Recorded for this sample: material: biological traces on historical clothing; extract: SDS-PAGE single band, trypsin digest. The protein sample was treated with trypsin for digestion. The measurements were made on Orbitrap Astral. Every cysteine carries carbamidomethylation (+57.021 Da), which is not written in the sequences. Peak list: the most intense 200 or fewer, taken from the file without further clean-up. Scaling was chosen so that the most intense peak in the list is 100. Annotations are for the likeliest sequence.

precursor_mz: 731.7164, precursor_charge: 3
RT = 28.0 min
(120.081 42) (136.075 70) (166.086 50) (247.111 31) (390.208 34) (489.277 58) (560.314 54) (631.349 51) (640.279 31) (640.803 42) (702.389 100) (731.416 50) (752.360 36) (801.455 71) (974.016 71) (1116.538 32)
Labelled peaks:
390.208 y4
489.277 y5
560.314 y6
631.349 y7
702.389 y8
801.455 y9
974.016 y19 2+
247.111 b2
1116.538 b10
136.075 immonium Y
Putative peptide: VM(+15.99)PDRIETGTYLVAAAVTGGR
Confidence in the match: high, 90%
Modifications: oxidation on M2
Elemental formula: C94H157N27O31S
Calculated mass: 2192.1260 Da
Error: +0.6 ppm
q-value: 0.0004
Measured neutral mass: 2192.127 Da
Order taken from the database: V1-M2, P3-T10, Y11-L12, T18-R21